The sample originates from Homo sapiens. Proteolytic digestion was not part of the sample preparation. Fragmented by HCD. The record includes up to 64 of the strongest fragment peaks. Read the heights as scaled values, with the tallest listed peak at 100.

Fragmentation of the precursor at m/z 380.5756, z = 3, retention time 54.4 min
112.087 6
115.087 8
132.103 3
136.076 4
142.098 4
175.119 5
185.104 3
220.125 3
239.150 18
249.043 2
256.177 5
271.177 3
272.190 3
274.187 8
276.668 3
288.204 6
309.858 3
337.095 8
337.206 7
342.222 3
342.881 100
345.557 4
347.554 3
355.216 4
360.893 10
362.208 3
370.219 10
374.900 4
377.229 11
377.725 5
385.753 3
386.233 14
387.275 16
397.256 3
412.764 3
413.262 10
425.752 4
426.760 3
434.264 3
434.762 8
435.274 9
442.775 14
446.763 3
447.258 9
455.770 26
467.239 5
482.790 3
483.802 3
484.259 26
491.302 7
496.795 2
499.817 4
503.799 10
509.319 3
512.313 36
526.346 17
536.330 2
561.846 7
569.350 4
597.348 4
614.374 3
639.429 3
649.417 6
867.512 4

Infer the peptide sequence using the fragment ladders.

Precursor at m/z 380.5756 and 3+, hence neutral mass 1138.705 Da.

y series | from C-terminus | start H2O + H+ (19.018):
y1 132.103: +113.085 = L/I
y2 288.204: +156.101 = R
y3 387.275: +99.071 = V
Mass difference, last y ion to MH+: 752.44 = a stretch that the mass alone does not identify

b series, reading in from the N-terminus, initial value a proton (1.007):
b2 256.177: +255.170 = a gap consistent with R + V
b3 370.219: +114.042 = N
b4 484.259: +114.040 = N
b5 597.348: +113.089 = L/I

Between the cleavages of b 597.348 and y 387.275, by the precursor mass: 156.10 = R

Sequence with mass gaps: [255.170]NNLRVRL. Read L as L or I.

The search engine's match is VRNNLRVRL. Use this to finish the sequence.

255.170 Da is VR, whose residues add up to 255.170.
Whole peptide: calculated 1138.705 Da, measured 1138.705.

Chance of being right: 99%
Assignments:
y1: 132.103
y2: 288.204
y3: 387.275
y4++: 272.190
y6++: 385.753
y7++: 442.775
y8+++: 347.554
b2: 256.177
b3: 370.219
b4: 484.259
b5: 597.348
b6++: 377.229
b7++: 426.760
y2-NH3: 271.177
y4-NH3: 526.346
y5-NH3: 639.429
y7-NH3: 867.512
y7-NH3++: 434.264
y8-NH3++: 512.313
b2-NH3: 239.150
b4-NH3: 467.239
a3: 342.222
a5: 569.350
prec-NH3+++: 374.900
imm R-NH3: 112.087